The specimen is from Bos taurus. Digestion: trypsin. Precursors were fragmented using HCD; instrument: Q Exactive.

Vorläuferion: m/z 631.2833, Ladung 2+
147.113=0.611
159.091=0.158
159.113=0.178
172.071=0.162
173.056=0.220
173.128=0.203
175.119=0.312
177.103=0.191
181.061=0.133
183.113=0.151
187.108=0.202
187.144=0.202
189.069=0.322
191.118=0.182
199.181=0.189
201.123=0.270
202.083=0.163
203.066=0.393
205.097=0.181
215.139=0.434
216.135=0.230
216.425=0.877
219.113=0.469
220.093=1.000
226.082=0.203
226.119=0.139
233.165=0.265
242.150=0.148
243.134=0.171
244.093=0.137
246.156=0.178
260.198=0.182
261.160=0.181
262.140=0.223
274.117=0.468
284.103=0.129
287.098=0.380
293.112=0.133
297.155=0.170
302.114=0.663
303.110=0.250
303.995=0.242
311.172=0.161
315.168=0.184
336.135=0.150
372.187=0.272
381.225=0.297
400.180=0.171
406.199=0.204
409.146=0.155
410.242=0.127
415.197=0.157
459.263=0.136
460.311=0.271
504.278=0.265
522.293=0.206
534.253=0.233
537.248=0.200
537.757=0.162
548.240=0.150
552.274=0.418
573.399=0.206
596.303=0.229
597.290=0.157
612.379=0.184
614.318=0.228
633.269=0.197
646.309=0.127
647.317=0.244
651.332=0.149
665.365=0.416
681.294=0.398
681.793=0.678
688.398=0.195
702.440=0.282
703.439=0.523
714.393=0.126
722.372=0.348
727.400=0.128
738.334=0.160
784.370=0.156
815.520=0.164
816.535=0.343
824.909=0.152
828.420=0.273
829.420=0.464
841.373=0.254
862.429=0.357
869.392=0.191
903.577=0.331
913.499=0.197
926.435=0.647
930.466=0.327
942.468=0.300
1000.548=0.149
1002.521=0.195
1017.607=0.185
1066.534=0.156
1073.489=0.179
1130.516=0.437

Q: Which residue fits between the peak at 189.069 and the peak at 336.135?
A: A gap of 147.066 fits phenylalanine (F), residue mass 147.068.

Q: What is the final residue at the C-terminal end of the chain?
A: Lysine [K].

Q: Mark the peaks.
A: 147.113: y1; 189.069: b2; 262.140: y2; 336.135: b3; 504.278: y4-H2O; 522.293: y4; 537.248: y9^2; 651.332: y5; 722.372: y6; 862.429: y8-CH4SO; 869.392: y7; 926.435: y8; 1073.489: y9; 1130.516: y10

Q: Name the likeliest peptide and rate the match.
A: MGFGM[Oxidation]AEFLDK
Probability correct: 0.99
Alternatives: none close
Probable co-eluting peptide: ENNSLEISLIK (2+, m/z 630.35): 244.093: b2; 260.198: y2; 460.311: y4; 573.399: y5; 702.440: y6; 815.520: y7